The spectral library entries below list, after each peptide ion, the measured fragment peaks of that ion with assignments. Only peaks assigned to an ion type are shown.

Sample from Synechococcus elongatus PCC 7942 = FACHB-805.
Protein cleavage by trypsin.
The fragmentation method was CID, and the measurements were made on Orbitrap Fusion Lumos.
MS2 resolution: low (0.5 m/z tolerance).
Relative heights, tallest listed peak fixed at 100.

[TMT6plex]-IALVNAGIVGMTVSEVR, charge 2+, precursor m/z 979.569
315.3 13 a(1)
343.3 39 b(1)
414.3 72 b(2)
415.3 13 b(2) iso1
499.4 12 a(3)
527.4 100 b(3)
528.5 18 b(3) iso1
598.5 9 a(4)
626.5 61 b(4)
627.5 22 b(4) iso1
690.5 16 y(6)
740.5 49 b(5)
741.5 20 b(5) iso1
811.6 54 b(6)
812.5 20 b(6) iso1
821.4 9 y(7)
868.6 55 b(7)
869.6 23 b(7) iso1
878.6 56 y(8)
879.6 25 y(8) iso1
953.7 15 a(8)
970.9 46 prec-H2O^2
981.7 10 b(8)
1080.7 41 b(9)
1081.7 25 b(9) iso1
1090.7 12 y(10)
1137.8 9 b(10)
1147.6 72 y(11)
1148.7 41 y(11) iso1
1218.7 35 y(12)
1219.8 21 y(12) iso1
1268.9 11 b(11)
1332.7 92 y(13)
1333.7 57 y(13) iso1
1431.8 64 y(14)
1432.9 36 y(14) iso1
1450.9 9 b(13)-H2O
1544.9 28 y(15)
1545.8 24 y(15) iso1
1615.9 48 y(16)
1617.0 34 y(16) iso1
1784.1 10 b(16)
How sure: 99%